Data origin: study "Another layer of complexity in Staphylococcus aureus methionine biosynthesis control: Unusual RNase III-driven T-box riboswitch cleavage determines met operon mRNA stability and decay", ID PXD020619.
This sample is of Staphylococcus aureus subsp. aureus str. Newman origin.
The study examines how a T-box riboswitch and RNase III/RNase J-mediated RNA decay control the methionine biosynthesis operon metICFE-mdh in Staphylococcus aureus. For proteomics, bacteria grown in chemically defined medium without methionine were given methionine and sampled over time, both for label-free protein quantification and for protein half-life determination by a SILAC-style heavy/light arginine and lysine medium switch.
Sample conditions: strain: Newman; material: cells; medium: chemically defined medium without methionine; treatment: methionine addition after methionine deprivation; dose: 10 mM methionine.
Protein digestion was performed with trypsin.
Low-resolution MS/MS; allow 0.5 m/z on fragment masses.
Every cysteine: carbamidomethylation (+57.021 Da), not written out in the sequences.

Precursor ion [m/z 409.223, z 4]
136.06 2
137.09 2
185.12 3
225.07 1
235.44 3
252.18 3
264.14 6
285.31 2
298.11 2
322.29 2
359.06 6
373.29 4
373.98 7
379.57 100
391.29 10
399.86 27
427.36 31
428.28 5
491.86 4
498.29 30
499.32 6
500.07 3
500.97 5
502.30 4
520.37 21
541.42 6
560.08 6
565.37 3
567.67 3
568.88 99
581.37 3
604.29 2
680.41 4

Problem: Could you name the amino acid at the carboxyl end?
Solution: Residue: lysine (K).

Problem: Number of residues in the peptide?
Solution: The peptide has 14 residues.

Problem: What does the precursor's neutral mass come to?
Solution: Mass (neutral) 1632.863 Da, computed as (m/z − 1.00728) × 4.

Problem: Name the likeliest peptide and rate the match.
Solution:
- R[Label:13C(6)15N(4)]PYAPGQHGPNQR[Label:13C(6)15N(4)]K[Label:13C(6)15N(2)] [near certain, 99%]

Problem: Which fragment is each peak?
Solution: 379.57 -> y10 3+; 568.88 -> y10 2+; 427.36 -> b3; 498.29 -> b4; 520.37 -> y9 2+; 264.14 -> b2; 499.32 -> b4 isotope; 428.28 -> b3 isotope; 491.86 -> y8 2+; 137.09 -> y1-H2O; 136.06 -> imm. Y

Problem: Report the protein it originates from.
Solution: Small ribosomal subunit protein uS4 (rpsD, A6QHQ3), residues 29 to 42.

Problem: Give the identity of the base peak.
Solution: The m/z 379.57 peak is y10 3+, meaning the last 10 residues (PGQHGPNQRK), charge 3+.

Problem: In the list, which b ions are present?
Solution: b2, b3 and b4.